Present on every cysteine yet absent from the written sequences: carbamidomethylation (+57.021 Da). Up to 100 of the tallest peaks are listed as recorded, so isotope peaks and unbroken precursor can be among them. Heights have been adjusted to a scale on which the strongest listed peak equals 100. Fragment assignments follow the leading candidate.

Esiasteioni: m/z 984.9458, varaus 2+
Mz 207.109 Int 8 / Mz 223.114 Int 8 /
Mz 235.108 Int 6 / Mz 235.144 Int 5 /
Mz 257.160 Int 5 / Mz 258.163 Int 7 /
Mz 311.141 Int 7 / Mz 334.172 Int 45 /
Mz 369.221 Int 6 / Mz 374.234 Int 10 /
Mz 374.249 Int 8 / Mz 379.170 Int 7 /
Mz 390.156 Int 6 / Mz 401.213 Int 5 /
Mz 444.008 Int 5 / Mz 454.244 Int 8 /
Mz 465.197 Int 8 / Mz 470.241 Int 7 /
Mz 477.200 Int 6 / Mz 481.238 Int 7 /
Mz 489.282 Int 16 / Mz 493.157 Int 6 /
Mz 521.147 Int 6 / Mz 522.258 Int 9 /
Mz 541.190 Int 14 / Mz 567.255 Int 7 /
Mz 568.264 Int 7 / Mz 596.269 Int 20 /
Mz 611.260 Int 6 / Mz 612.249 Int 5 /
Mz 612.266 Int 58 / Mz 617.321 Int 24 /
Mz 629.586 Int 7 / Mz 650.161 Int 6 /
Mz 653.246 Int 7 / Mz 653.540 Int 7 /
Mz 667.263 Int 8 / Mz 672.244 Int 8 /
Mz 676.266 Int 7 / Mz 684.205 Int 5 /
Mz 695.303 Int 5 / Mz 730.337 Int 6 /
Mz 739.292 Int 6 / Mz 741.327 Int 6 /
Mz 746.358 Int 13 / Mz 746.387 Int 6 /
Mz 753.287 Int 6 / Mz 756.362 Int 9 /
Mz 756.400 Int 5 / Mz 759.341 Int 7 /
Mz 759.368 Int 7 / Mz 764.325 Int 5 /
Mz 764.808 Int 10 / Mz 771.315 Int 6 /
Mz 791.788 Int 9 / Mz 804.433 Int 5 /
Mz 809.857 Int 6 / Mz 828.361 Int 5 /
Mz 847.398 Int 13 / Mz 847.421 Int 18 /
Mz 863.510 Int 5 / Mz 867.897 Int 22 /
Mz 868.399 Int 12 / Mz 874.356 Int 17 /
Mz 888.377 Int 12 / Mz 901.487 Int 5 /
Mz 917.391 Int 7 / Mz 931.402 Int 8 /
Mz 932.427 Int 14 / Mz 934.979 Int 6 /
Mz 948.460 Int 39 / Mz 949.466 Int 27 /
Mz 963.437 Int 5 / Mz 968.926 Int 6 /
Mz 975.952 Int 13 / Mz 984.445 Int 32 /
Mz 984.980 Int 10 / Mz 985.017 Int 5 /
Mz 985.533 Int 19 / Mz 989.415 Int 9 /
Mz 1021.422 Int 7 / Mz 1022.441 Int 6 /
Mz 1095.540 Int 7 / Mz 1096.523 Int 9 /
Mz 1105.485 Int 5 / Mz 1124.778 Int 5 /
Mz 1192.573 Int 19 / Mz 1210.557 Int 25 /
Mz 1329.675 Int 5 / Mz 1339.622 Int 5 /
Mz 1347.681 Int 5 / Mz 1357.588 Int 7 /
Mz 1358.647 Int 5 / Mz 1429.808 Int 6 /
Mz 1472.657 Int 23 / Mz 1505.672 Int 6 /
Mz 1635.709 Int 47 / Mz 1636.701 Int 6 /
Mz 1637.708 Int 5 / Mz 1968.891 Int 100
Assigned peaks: a2 (207.11); b2 (235.11); y2-H2O (257.16); b3 (334.17); y3 (374.23); internal-DFTT (465.20); internal-YDFD (541.19); b5 (612.27); y5 (617.32); b6-H2O (741.33); y6 (746.36); b6 (759.34); y13-NH3²⁺ (809.86); y7 (847.42); y14²⁺ (867.90); y14²⁺+i (868.40); b7 (874.36); y8 (948.46); y8+i (949.47); precursor-H2O²⁺ (975.95); b8 (1021.42); y9 (1095.54); y10 (1210.56); y11-H2O (1339.62); y12 (1472.66); y13 (1635.71); y13+i (1636.70); y13+2i (1637.71); precursor (1968.89)
Candidate: YAVYDFDFTTEENVQK
Estimated confidence: confident, 99%
Lower-ranked matches: none close
PTMs: none
Calculated monoisotopic mass: 1967.8789 Da
Bonds covered: 11 of 15
Precursor neutral mass: 1967.877 Da

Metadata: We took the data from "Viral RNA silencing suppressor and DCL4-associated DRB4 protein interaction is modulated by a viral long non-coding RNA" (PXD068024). Sample from Nicotiana benthamiana. Conditions of this sample: material: leaf; treatment: TurboID-EYFP-p14 (bait); extract: streptavidin enrichment of biotinylated proteins; dose: 200 µM biotin; time: 40 h post-infiltration plus 6 h biotin; method: timsTOF Pro 2, DDA. Digestion: trypsin.